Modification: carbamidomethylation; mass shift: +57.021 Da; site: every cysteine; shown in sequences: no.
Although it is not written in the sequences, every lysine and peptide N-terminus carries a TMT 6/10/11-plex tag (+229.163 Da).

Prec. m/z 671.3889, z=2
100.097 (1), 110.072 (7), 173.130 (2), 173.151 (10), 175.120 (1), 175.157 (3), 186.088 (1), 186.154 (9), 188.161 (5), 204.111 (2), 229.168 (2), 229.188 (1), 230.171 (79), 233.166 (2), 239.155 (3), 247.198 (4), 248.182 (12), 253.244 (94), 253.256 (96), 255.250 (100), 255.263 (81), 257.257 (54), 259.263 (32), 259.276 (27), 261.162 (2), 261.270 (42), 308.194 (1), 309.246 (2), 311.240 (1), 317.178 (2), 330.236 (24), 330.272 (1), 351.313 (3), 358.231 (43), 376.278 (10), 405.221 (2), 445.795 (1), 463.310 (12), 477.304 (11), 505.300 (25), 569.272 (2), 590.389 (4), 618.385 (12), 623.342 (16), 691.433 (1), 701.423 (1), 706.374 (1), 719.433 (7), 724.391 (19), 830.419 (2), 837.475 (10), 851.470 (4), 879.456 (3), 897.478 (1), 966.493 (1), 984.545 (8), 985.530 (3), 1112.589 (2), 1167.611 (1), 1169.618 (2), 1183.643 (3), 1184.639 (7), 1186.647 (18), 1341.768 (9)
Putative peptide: QFLTCSK
Confidence: 0.99
Also possible: none close
Mass error: +7.8 ppm
Share of listed intensity explained: 31%
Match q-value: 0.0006
Taxon: Mytilus galloprovincialis
Peak labels: 230.171 cleaved tag, 330.236 a1, 358.231 b1, 376.278 y1, 463.310 y2, 477.304 a2, 505.300 b2, 590.389 a3, 618.385 b3, 623.342 y3, 691.433 a4, 701.423 b4-18, 706.374 y4-18, 719.433 b4, 724.391 y4, 837.475 y5, 966.493 b6, 984.545 y6, 1341.768 precursor

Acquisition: Derived from Mytilus galloprovincialis. Sample details: material: oocytes; multiplexed conditions: seawater control, DMSO 1.5 M, ethylene glycol 1.5 M, each cryoprotectant with flash freezing or monitored slow freezing; fraction: 8. enzyme=trypsin. Note that the instrument was LTQ Orbitrap Elite.